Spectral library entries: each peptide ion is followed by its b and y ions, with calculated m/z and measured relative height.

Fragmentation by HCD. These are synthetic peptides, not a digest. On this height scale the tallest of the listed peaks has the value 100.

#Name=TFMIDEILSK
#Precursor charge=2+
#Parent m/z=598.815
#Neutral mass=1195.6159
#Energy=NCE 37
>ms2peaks
(147.113 16)[y1] (234.145 43)[y2] (249.123 100)[b2] (347.229 52)[y3] (380.164 9)[b3] (460.313 21)[y4] (589.356 18)[y5] (704.383 45)[y6] (817.467 46)[y7] (948.507 51)[y8]
(1095.575 1)[y9]

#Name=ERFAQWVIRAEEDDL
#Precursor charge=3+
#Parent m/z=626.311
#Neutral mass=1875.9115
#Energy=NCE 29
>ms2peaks
(132.102 23)[y1] (247.129 10)[y2] (286.151 1)[b2] (316.661 1)[b5 2+] (362.156 1)[y3] (409.701 3)[b6 2+] (459.235 1)[b7 2+] (491.198 1)[y4] (504.257 2)[b4] (593.828 8)[b9 2+]
(629.346 3)[b10 2+] (632.315 14)[b5] (693.867 12)[b11 2+] (758.389 13)[b12 2+] (815.902 34)[b13 2+] (818.394 11)[b6] (847.379 3)[y7] (873.416 100)[b14 2+] (917.463 4)[b7] (960.463 9)[y8]
(1059.532 2)[y9] (1245.611 1)[y10]

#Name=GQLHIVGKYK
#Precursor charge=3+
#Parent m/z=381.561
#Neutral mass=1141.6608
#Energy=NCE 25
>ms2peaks
(147.113 12)[y1] (186.087 31)[b2] (219.639 1)[y3 2+] (248.150 3)[y4 2+] (275.161 1)[b5 2+] (297.684 4)[y5 2+] (299.171 1)[b3] (310.176 12)[y2] (354.226 6)[y6 2+] (422.756 48)[y7 2+]
(436.230 7)[b4] (438.271 2)[y3] (479.298 100)[y8 2+] (495.293 48)[y4] (543.327 2)[y9 2+] (549.314 7)[b5] (594.361 39)[y5] (705.404 1)[b7] (707.445 38)[y6] (844.504 2)[y7]

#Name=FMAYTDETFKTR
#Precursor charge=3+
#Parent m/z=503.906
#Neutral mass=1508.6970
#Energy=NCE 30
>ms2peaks
(175.119 10)[y1] (276.167 16)[y2] (276.169 16)[y4 2+] (279.116 35)[b2] (326.692 4)[y5 2+] (350.153 7)[b3] (391.214 10)[y6 2+] (404.262 14)[y3] (448.727 13)[y7 2+] (499.251 73)[y8 2+]
(551.330 22)[y4] (580.783 66)[y9 2+] (616.301 100)[y10 2+] (652.378 33)[y5] (681.822 18)[y11 2+] (781.420 27)[y6] (896.447 44)[y7] (997.495 67)[y8] (1160.558 7)[y9] (1231.595 1)[y10]

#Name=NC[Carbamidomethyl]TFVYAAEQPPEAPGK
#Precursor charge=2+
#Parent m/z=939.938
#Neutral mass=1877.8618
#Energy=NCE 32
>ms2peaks
(147.113 5)[y1] (204.134 6)[y2] (275.081 32)[b2] (301.187 42)[y3] (372.224 14)[y4] (376.129 17)[b3] (523.197 9)[b4] (598.320 8)[y6] (622.265 7)[b5] (695.372 100)[y7]
(823.431 6)[y8] (952.473 5)[y9] (1023.511 12)[y10] (1094.548 13)[y11] (1257.611 17)[y12] (1356.679 6)[y13]

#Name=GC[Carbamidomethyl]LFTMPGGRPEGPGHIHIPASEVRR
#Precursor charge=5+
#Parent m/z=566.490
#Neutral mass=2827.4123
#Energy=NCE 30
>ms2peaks
(175.119 8)[y1] (215.648 4)[y3 2+] (218.059 35)[b2] (331.143 9)[b3] (355.537 1)[y9 3+] (393.232 1)[y10 3+] (407.730 9)[y7 2+] (464.272 2)[y8 2+] (478.212 1)[b4] (509.283 1)[y14 3+]
(532.802 9)[y9 2+] (579.260 1)[b5] (589.344 6)[y10 2+] (674.696 9)[y19 3+] (707.047 100)[y20 3+] (717.400 1)[y6] (750.727 18)[y21 3+] (763.421 2)[y14 2+] (784.410 24)[y22 3+] (814.453 17)[y7]
(833.433 3)[y23 3+] (876.469 3)[y16 2+] (927.537 1)[y8] (1056.517 1)[b20 2+]

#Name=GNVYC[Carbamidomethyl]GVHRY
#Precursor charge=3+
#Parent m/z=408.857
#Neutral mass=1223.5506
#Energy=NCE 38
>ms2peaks
(136.074 100)[immonium Y] (172.072 17)[b2] (182.081 12)[y1] (238.124 6)[y3 2+] (316.169 2)[y5 2+] (338.182 12)[y2] (396.185 11)[y6 2+] (475.241 24)[y3] (477.716 2)[y7 2+] (574.310 7)[y4]
(631.331 35)[y5] (791.362 25)[y6] (954.425 4)[y7]

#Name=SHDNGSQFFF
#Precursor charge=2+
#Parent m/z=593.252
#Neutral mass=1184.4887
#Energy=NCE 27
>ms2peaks
(166.086 79)[y1] (313.155 43)[y2] (363.644 7)[b7 2+] (437.178 9)[b8 2+] (726.280 51)[b7] (873.349 100)[b8] (1020.417 24)[b9]

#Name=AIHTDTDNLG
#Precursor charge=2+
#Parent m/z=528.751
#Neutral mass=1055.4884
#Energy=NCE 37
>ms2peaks
(185.128 3)[b2] (189.123 26)[y2] (269.635 2)[b5 2+] (320.158 4)[b6 2+] (322.187 83)[b3] (377.672 7)[b7 2+] (423.235 32)[b4] (434.693 2)[b8 2+] (538.262 45)[b5] (639.310 25)[b6]
(754.337 88)[b7] (868.380 100)[b8]

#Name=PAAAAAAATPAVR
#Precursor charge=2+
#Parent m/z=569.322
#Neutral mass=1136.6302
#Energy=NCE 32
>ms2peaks
(169.097 56)[b2] (175.119 14)[y1] (240.134 88)[b3] (274.187 1)[y2] (311.171 66)[b4] (345.224 1)[y3] (382.208 43)[b5] (442.277 22)[y4] (453.246 27)[b6] (524.283 13)[b7]
(543.325 24)[y5] (595.320 4)[b8] (614.362 52)[y6] (685.399 83)[y7] (696.367 2)[b9] (756.436 100)[y8] (827.473 85)[y9] (898.510 46)[y10] (969.548 52)[y11] (1040.585 22)[y12]

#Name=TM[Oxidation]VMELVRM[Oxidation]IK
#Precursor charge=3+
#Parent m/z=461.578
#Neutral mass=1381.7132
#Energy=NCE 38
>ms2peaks
(147.113 100)[y1] (204.120 7)[y3 2+] (249.090 54)[b2] (260.197 17)[y2] (348.159 11)[b3] (388.247 10)[y6 2+] (407.232 9)[y3] (452.768 20)[y7 2+] (518.288 54)[y8 2+] (563.333 22)[y4]
(567.822 19)[y9 2+] (662.402 30)[y5] (775.486 26)[y6] (904.528 46)[y7] (1035.569 25)[y8]

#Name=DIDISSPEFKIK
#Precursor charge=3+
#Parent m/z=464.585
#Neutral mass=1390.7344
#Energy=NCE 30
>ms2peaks
(147.113 32)[y1] (229.118 99)[b2] (260.197 9)[y2] (344.145 26)[b3] (381.231 60)[y6 2+] (388.292 8)[y3] (424.747 17)[y7 2+] (468.263 18)[y8 2+] (524.805 9)[y9 2+] (535.360 24)[y4]
(582.319 35)[y10 2+] (664.403 10)[y5] (761.456 84)[y6] (848.488 34)[y7] (935.520 100)[y8]

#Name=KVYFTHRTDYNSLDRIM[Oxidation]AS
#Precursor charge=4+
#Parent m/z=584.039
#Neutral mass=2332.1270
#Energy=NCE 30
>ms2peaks
(106.050 50)[y1] (177.087 29)[y2] (228.171 11)[b2] (324.122 7)[y3] (383.533 9)[b9 3+] (391.234 5)[b3] (411.213 3)[y7 2+] (437.206 2)[y4] (437.888 4)[b10 3+] (466.759 1)[b7 2+]
(475.902 32)[b11 3+] (504.913 20)[b12 3+] (538.302 4)[b4] (574.796 34)[b9 2+] (593.308 13)[y5] (632.983 23)[b15 3+] (639.350 3)[b5] (648.307 4)[y16 3+] (656.328 43)[b10 2+] (670.678 18)[b16 3+]
(702.662 2)[y17 3+] (708.334 100)[y6] (713.349 62)[b11 2+] (719.690 66)[b17 3+] (735.685 2)[y18 3+] (743.369 23)[b18 3+] (756.865 51)[b12 2+] (821.419 20)[y7] (870.921 3)[b14 2+] (908.451 11)[y8]